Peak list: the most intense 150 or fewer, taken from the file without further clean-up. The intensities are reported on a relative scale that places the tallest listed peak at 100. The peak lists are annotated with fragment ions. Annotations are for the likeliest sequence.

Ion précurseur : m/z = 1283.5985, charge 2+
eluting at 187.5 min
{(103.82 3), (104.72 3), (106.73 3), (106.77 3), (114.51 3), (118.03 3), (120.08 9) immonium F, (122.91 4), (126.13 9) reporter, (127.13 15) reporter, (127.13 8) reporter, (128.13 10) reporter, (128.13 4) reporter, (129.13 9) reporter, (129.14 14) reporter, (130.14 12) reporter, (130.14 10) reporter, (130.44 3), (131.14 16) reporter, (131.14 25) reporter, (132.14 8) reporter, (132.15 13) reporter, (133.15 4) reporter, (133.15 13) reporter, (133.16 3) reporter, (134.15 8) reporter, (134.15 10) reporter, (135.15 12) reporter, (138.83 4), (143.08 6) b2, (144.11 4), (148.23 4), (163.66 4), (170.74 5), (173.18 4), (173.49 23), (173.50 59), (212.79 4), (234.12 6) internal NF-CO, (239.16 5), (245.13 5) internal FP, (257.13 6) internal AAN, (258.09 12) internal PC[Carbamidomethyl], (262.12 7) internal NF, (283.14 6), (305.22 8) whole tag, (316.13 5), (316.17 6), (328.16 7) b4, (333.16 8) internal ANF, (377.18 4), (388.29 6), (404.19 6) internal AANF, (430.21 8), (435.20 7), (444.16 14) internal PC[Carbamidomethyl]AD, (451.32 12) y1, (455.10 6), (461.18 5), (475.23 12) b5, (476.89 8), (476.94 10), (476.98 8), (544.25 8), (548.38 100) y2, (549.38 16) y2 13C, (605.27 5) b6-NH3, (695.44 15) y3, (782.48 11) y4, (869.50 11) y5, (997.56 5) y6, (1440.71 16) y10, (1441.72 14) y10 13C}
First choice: AAANFFSASC[Carbamidomethyl]VPC[Carbamidomethyl]ADQSSFPK[TMTpro] [99%]
PTMs: carbamidomethylation on C10, carbamidomethylation on C13 and a TMTpro tag on K21; Formula: C106[13C]7H169N27[15N]2O35S2; Error: -5.0 ppm; Matched intensity: 69%; Backbone bonds with an ion: 10 of 20; Protein match: Serotransferrin (TF, Q29443); Position in protein: 167-187; Taxon: Bos taurus; Precursor neutral mass: 2565.182 Da

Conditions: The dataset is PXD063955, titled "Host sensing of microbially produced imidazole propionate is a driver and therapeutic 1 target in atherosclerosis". The sample is from Mus musculus. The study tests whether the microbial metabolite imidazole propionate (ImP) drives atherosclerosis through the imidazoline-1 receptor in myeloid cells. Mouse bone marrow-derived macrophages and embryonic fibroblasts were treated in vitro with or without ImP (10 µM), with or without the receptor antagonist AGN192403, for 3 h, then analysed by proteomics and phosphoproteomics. The digesting enzyme was trypsin. Run on Orbitrap Fusion, fragmented with HCD.